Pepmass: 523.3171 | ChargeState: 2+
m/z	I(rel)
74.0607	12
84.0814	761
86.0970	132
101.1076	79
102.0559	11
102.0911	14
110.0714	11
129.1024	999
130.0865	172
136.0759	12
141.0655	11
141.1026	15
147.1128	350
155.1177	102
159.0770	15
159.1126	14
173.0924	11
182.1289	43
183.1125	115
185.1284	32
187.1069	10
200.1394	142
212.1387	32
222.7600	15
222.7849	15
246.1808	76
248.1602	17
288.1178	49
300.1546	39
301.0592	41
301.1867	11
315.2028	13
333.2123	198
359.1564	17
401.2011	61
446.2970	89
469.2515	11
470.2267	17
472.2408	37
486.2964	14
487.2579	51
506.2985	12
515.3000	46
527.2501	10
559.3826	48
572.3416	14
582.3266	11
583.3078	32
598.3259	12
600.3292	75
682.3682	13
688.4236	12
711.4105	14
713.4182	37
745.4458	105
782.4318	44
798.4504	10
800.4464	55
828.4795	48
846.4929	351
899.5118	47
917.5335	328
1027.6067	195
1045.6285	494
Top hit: KATGEIISVK (prob. 99%)
Elemental formula: C46H84N12O15
Monoisotopic mass: 1044.6179 Da
Error: +1.7 ppm
Share of listed intensity explained: 87%
Bonds covered: 9 of 9
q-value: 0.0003
Stretches of unproven order: none
Matched peaks: y1-H2O 129.1024 | Imm-K-NH3 84.0814 | p 1045.6285 | y8 846.4929 | y1 147.1128 | y9 917.5335 | y3 333.2123 | y1-NH3 130.0865 | b2 200.1394 | Imm-L/I 86.0970 | b2-NH3 183.1125 | y7 745.4458 | y4 446.2970 | a1 101.1076 | y2 246.1808 | b6 600.3292 | TGEI internal 401.2011 | b8 800.4464 | TGE internal 288.1178 | y5 559.3826 | y8-H2O 828.4795 | b9 899.5118 | b2-H2O 182.1289 | GEI internal 300.1546 | b7 713.4182 | b6-NH3 583.3078 | b5-NH3 470.2267 | ATGE internal 359.1564 | TG internal 159.0770 | a6 572.3416 | SV-CO internal 159.1126 | y3-H2O 315.2028 | Imm-T 74.0607 | y6 688.4236 | TG-H2O internal 141.0655 | AT internal 173.0924 | Imm-E 102.0559 | b3 301.1867 | b6-H2O 582.3266 | SV internal 187.1069

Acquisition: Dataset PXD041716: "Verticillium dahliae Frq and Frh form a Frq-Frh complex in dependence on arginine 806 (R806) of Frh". The biological material was derived from Verticillium dahliae JR2. Recorded for this sample: strain: JR2; material: mycelium; medium: simulated xylem medium; time: 2 days; extract: GFP pull-down eluate. The enzyme used for digestion was trypsin. The spectra were recorded on Q Exactive HF. Fragment m/z values are singly charged equivalents where a charge could be assigned, and as recorded otherwise.